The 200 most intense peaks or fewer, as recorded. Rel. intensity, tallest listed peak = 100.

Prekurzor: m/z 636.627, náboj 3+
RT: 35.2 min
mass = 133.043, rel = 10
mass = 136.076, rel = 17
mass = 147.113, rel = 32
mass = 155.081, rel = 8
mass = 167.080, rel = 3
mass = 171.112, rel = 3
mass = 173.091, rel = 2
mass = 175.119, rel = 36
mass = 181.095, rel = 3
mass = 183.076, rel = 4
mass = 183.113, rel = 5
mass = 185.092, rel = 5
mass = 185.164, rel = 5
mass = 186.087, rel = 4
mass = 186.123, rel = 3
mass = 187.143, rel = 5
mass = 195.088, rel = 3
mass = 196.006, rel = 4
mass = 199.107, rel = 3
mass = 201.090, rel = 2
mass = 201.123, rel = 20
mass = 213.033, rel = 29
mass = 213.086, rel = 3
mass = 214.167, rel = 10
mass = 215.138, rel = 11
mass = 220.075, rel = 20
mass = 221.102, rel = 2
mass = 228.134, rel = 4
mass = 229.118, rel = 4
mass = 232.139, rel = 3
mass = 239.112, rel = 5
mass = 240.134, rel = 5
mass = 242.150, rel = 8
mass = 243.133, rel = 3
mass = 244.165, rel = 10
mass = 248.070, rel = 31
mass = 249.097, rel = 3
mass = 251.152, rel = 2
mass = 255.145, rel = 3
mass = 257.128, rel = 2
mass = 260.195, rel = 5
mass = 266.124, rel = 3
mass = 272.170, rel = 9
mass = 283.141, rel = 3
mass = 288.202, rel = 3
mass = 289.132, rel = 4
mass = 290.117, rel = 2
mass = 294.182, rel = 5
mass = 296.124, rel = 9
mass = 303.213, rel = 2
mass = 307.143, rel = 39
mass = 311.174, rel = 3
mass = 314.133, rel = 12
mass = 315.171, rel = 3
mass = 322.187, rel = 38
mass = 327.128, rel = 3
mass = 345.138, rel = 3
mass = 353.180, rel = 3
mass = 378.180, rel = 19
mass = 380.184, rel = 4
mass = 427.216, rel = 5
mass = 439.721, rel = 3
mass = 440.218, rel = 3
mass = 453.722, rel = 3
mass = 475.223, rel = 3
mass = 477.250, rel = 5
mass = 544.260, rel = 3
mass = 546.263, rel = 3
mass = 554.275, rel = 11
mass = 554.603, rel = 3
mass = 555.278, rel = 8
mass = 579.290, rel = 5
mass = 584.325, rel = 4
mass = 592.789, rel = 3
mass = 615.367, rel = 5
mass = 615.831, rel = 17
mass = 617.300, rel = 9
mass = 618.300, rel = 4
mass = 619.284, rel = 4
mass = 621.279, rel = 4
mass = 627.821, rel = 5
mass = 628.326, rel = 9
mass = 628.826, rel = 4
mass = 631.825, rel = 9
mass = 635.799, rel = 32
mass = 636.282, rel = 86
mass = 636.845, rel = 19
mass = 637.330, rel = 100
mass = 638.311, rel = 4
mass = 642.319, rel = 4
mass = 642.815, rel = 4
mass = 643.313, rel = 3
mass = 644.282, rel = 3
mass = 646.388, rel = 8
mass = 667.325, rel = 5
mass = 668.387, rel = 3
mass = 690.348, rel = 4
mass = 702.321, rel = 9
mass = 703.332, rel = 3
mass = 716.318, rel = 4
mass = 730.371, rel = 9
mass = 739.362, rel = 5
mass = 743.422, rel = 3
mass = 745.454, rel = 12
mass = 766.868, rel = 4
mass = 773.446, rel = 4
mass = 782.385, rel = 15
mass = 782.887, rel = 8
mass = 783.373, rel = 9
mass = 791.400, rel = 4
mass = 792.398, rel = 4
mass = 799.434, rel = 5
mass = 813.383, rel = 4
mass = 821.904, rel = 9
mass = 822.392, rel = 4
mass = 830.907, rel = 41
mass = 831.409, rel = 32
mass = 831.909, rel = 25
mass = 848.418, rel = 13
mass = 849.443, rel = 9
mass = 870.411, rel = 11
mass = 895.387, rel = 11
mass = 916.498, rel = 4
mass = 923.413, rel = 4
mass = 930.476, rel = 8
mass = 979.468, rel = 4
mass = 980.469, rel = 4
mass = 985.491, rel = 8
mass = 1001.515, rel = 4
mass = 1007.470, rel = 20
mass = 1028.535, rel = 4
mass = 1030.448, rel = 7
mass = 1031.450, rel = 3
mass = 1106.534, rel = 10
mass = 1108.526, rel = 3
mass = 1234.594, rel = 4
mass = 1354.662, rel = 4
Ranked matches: not identified
Neutral mass: 1906.859 Da

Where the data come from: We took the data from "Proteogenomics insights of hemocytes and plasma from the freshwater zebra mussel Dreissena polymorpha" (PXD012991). Derived from Dreissena polymorpha. Protease: trypsin. Run on Q Exactive.